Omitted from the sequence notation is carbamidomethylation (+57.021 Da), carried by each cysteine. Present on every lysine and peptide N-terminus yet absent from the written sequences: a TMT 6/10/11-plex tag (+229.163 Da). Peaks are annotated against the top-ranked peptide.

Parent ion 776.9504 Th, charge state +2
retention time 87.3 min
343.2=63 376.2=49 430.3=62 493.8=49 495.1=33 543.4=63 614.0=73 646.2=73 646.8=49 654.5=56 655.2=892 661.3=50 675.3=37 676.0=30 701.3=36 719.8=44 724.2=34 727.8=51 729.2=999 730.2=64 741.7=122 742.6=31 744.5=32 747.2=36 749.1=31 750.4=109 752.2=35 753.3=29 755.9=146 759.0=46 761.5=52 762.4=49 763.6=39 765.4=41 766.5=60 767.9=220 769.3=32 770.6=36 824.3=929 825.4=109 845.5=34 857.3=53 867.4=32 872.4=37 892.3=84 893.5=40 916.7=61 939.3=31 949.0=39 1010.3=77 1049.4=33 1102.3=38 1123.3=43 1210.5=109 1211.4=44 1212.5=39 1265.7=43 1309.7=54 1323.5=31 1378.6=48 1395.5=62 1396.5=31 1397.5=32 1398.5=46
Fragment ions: 343.2 b1, 430.3 b2, 543.4 b3, 661.3 y5, 729.2 b5, 730.2 b5 13C, 767.9 parent-H2O^2, 824.3 y6, 825.4 y6 13C, 892.3 b6, 893.5 b6 13C, 939.3 y7, 1010.3 y8, 1102.3 b8, 1123.3 y9, 1210.5 y10, 1211.4 y10 13C, 1265.7 b9, 1378.6 b10
Proposed sequence: LSIADYPLYLR [99%]
Calculated monoisotopic mass: 1551.8864 Da | Explained intensity: 51% | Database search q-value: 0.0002 | Protein: Ras association domain-containing protein 5 (Rassf5, Q5EBH1) | Location: 330-340 | Species: Mus musculus | Neutral mass: 1551.886 Da | Order not fixed by the main ion series: P7-L8

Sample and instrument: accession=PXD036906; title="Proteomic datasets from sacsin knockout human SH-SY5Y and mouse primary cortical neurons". The biological material was derived from Mus musculus. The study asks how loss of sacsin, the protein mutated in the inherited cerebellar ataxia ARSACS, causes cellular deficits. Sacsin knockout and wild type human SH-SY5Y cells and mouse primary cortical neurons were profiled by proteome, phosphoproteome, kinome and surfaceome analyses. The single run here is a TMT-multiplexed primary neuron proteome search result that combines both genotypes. Proteins were subjected to digestion with trypsin. Spectra were acquired by CID fragmentation. Low-resolution MS/MS; allow 0.5 m/z on fragment masses.